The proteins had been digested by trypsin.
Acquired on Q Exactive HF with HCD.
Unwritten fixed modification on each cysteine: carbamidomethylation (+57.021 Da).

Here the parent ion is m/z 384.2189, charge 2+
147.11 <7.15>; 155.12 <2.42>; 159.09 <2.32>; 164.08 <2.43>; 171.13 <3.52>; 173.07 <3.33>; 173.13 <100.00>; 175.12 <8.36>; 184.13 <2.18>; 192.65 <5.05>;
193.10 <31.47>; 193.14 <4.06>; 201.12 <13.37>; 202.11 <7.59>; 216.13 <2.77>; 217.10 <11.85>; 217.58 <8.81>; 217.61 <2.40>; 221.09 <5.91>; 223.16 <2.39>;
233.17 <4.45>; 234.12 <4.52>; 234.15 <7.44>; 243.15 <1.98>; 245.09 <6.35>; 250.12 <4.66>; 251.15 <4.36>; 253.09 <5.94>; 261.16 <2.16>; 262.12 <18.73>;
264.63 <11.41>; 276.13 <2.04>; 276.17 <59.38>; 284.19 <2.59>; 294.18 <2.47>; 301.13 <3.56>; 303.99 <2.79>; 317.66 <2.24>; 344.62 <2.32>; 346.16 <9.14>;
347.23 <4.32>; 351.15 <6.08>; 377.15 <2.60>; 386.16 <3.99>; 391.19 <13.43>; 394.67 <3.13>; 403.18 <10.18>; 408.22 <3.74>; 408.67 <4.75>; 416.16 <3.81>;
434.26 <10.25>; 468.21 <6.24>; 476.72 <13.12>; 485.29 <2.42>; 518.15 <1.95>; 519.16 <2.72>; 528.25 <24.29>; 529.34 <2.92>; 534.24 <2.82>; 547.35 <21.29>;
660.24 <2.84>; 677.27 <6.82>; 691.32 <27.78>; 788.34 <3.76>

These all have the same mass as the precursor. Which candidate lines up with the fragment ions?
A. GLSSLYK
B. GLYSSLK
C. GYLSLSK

Option C: GYLSLSK. Matching the b and y ions to the spectrum gives 1 for A, 3 for B and 6 for C.

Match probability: 99%
Interpreted peaks:
* 193.10 = a2
* 547.35 = y5
* 434.26 = y4
* 234.15 = y2
* 147.11 = y1
* 221.09 = b2
* 347.23 = y3
* 529.34 = y5-H2O
* 216.13 = y2-H2O